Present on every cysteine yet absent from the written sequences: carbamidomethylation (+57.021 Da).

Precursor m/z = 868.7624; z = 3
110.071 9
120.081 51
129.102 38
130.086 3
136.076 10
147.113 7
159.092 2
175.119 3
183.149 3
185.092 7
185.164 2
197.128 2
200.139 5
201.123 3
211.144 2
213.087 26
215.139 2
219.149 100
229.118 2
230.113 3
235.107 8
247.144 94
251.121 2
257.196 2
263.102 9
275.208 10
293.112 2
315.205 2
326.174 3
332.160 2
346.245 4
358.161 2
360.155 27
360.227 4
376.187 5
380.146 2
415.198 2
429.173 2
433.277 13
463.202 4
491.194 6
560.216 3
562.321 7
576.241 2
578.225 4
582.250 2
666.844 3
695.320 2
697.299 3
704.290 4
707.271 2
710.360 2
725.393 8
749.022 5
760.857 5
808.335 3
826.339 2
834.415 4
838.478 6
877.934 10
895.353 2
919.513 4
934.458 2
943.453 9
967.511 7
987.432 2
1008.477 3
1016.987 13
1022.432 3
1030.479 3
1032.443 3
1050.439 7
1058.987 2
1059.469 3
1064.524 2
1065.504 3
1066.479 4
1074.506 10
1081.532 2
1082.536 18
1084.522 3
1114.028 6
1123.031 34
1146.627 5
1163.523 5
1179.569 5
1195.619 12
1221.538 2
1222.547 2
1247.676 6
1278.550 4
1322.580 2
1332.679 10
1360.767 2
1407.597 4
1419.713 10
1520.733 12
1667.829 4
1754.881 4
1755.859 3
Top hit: FVIPDFMSFTSHIDELYESAKK - 0.99
Calculated mass: 2603.2618 Da | Precursor mass error: +1.4 ppm | Matched intensity: 79% | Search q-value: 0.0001 | Residues the ladder does not order: F1-V2, E15-Y17
Labelled peaks: y(1) (147.113), y(2) (275.208), y(3) (346.245), y(4) (433.277), y(5) (562.321), y(8) (967.511), y(9) (1082.536), y(10) (1195.619), y(11) (1332.679), y(11)(2+) (666.844), y(12) (1419.713), y(12)(2+) (710.360), y(14) (1667.829), y(14)(2+) (834.415), y(15)(2+) (877.934), y(16)(2+) (943.453), y(17)(2+) (1016.987), y(18)(2+) (1074.506), y(19)(2+) (1123.031), y(19)(3+) (749.022), y(20)(2+) (1179.569), b(2) (247.144), b(3) (360.227), b(9) (1084.522), y(1)-H2O (129.102), y(1)-NH3 (130.086), y(2)-H2O (257.196), y(9)-H2O (1064.524), y(9)-NH3 (1065.504), y(16)-H2O(2+) (934.458), y(17)-NH3(2+) (1008.477), y(19)-H2O(2+) (1114.028), a(2) (219.149), int IP-CO (183.149), int PD-CO (185.092), int AK (200.139), int ID-CO (201.123), int IP (211.144), int PD (213.087), int ID (229.118), int SF (235.107), int DF (263.102), int YE (293.112), int IDE (358.161), int PDF (360.155), int YES (380.146), int PDFM (491.194), int PDFMS (578.225), imm(H) (110.071), imm(F) (120.081), imm(Y) (136.076)

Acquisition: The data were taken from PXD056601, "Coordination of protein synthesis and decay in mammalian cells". The biological source of the sample is Mus musculus. Peptides were produced with trypsin as the protease. The instrument was Orbitrap Exploris 480, and the fragmentation method was HCD.